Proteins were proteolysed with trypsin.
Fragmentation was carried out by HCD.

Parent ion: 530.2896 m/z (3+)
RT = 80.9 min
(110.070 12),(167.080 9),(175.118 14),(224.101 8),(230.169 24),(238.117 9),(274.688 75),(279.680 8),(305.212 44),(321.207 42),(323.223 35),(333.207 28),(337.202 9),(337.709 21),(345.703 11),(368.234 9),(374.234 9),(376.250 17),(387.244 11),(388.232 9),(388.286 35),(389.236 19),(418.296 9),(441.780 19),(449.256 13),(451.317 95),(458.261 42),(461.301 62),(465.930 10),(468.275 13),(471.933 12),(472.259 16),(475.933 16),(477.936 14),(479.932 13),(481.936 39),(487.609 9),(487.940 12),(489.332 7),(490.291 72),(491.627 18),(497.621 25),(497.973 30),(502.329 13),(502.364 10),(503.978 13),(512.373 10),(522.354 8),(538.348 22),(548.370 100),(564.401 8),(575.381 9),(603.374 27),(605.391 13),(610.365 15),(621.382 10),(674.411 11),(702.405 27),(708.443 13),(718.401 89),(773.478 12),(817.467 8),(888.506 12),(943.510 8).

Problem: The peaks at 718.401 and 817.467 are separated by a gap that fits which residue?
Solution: The gap amounts to 99.066; the matching residue is valine (V) at residue mass 99.068.

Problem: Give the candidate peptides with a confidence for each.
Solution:
#1 (tmtpro)-ANIDVS(ph)GPK(tmtpro): firm, 99%

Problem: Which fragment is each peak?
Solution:
274.688	y2++
305.212	cleaved tag
337.709	y4-H3PO4++
376.250	b1+
387.244	y5-H3PO4++
451.317	y1+
490.291	b2+
548.370	y2+
575.381	a3+
603.374	b3+
605.391	y3+
674.411	y4-H3PO4+
718.401	b4+
773.478	y5-H3PO4+
817.467	b5+
888.506	y6-H3PO4+
943.510	b7-H3PO4+

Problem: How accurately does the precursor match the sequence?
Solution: m/z (calc) = 530.2912; error = -3.1 ppm.

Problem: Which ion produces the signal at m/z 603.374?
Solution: Peak at m/z 603.374, assigned b3+: the first 3 residues (ANI), charge 1+.

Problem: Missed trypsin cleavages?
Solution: None present.

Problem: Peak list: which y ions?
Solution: y1, y2 and y3.